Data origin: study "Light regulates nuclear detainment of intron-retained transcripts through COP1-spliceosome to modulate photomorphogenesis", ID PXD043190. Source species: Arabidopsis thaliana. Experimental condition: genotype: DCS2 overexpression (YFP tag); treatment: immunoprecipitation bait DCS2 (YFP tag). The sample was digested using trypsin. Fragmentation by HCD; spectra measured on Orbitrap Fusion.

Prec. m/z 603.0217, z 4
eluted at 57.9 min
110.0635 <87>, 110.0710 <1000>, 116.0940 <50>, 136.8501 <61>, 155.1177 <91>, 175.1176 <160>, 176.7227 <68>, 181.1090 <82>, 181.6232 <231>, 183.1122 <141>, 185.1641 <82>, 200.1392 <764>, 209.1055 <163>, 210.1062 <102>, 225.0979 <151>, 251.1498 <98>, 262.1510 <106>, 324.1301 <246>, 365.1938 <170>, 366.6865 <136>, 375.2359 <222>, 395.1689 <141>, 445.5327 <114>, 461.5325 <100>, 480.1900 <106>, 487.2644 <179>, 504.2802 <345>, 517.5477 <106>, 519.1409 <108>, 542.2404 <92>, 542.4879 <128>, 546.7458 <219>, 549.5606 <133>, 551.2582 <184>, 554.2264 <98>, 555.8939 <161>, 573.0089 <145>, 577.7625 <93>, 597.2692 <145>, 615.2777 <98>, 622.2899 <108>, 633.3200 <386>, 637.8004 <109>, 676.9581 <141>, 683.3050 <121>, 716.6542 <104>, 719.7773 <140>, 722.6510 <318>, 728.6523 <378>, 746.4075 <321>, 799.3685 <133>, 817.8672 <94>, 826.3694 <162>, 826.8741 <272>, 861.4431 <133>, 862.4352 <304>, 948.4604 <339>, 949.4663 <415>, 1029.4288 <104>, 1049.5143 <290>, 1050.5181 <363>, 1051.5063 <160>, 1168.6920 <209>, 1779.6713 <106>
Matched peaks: 110.0710 imm. H; 175.1176 y1; 200.1392 a2; 210.1062 b4-NH3²⁺; 262.1510 y2; 324.1301 int(HAD); 365.1938 b3; 375.2359 y3; 395.1689 int(HADA); 504.2802 y4; 551.2582 b5; 622.2899 b6; 633.3200 y5; 716.6542 b19³⁺; 746.4075 y6; 861.4431 y7; 948.4604 y8; 1049.5143 y9; 1050.5181 y9 M+1
Call: NLHADAHDFDSHTSDLEEISR (0.99)
Modified residues: none
Error: -2.2 ppm
Intensity explained: 45%
Backbone bonds with an ion: 12 of 20
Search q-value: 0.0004
Observed mass: 2408.058 Da
Residues the ladder does not order: N1-H3, A4-D5, H7-H12